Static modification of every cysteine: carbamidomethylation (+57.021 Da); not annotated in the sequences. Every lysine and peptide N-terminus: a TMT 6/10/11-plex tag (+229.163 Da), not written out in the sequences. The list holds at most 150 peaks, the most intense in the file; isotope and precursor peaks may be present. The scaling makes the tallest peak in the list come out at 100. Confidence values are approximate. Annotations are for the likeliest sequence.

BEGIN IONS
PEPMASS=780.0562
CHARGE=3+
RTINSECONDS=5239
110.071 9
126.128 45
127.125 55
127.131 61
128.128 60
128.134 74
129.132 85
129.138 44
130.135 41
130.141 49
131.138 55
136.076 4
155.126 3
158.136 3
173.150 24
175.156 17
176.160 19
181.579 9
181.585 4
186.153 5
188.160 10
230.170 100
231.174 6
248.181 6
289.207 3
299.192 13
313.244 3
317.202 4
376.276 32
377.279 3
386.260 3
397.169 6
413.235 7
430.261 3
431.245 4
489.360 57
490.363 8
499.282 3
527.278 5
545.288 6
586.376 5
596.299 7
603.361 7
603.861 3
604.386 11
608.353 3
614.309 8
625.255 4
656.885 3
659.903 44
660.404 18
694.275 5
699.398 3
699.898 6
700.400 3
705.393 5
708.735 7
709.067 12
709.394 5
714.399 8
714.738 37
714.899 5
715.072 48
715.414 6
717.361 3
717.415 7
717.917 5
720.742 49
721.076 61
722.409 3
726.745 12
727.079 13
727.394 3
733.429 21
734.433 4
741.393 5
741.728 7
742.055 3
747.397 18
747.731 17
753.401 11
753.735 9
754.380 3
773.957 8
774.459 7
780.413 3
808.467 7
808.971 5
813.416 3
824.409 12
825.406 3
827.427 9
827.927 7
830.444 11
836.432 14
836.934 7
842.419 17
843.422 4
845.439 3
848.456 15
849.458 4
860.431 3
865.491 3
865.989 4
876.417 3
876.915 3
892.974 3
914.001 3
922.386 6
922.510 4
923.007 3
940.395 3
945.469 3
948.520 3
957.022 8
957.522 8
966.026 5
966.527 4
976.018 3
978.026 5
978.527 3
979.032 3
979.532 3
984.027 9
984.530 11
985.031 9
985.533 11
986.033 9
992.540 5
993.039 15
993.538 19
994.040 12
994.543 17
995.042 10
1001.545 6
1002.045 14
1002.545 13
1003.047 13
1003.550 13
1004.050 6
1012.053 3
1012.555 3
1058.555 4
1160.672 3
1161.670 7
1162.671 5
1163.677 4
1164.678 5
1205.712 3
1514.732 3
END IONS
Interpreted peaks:
126.128 → tag reporter
127.125 → tag reporter
127.131 → tag reporter
128.128 → tag reporter
128.134 → tag reporter
129.132 → tag reporter
129.138 → tag reporter
130.135 → tag reporter
130.141 → tag reporter
131.138 → tag reporter
230.170 → intact tag
231.174 → intact tag isotope
376.276 → y1
377.279 → y1 isotope
397.169 → b1
413.235 → b2-H3PO4
489.360 → y2
490.363 → y2 isotope
527.278 → b3-H3PO4
586.376 → y3-H2O
603.361 → y6 2+
603.861 → y6 2+ isotope
604.386 → y3
625.255 → b3
659.903 → y7 2+
660.404 → y7 2+ isotope
694.275 → b4-H3PO4
715.414 → y4-H2O
717.361 → int(KDED)
717.415 → y8 2+
717.917 → y8 2+ isotope
733.429 → y4
734.433 → y4 isotope
747.397 → precursor-H3PO4 3+
747.731 → precursor-H3PO4 3+ isotope
754.380 → b9-H3PO4 2+
773.957 → y9 2+
774.459 → y9 2+ isotope
808.467 → y10-H3PO4 2+
808.971 → y10-H3PO4 2+ isotope
830.444 → y5-H2O
848.456 → y5
849.458 → y5 isotope
865.491 → y11-H3PO4 2+
865.989 → y11-H3PO4 2+ isotope
876.417 → b11-H3PO4 2+
876.915 → b11-H3PO4 2+ isotope
922.386 → b6-H3PO4
922.510 → y12-H3PO4 2+
923.007 → y12-H3PO4 2+ isotope
1205.712 → y6
Best match: S[Phospho]NNS[Phospho]IDLKDEDIK
Estimated confidence: 99%
Monoisotopic mass: 2337.1475 Da
Mass error: -0.3 ppm
Cleavages seen: 11 of 12
Protein: Regulator of chromosome condensation, putative (PF3D7_0711500, C0H4M6)
Residues: 187-199
Protein's organism: Plasmodium falciparum
Observed mass: 2337.147 Da
Stretches of unproven order: none

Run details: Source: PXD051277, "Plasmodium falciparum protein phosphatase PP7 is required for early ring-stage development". Origin (species): Plasmodium falciparum 3D7. Protease used: trypsin. Instrument and fragmentation method: Orbitrap Eclipse, HCD.